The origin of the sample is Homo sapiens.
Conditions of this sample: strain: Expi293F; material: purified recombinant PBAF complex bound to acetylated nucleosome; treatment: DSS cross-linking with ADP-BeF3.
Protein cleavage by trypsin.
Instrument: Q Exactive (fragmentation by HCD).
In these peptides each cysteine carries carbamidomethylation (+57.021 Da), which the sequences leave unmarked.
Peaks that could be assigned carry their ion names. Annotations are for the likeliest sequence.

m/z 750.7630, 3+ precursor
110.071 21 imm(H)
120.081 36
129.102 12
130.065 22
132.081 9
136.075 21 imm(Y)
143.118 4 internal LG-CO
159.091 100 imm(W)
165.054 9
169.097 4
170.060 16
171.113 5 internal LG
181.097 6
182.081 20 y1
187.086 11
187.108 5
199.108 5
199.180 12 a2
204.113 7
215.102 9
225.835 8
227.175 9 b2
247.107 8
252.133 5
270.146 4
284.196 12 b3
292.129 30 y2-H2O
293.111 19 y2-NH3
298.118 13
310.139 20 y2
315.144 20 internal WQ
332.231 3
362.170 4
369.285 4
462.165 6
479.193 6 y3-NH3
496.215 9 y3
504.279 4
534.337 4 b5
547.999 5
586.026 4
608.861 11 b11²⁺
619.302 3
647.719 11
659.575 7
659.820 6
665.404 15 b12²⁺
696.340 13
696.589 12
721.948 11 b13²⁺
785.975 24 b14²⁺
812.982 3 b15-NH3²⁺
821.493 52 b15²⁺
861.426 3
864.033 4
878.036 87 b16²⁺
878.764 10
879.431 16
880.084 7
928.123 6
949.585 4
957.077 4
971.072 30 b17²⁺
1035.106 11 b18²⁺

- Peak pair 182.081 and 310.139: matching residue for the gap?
  It works out to 128.058, which fits glutamine (Q) (residue mass 128.059).

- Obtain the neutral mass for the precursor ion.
  2249.267 Da, obtained as 3 × (m/z − 1.00728).

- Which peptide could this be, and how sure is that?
  - LLGIHTQTRPVIIQALWQY [0.99]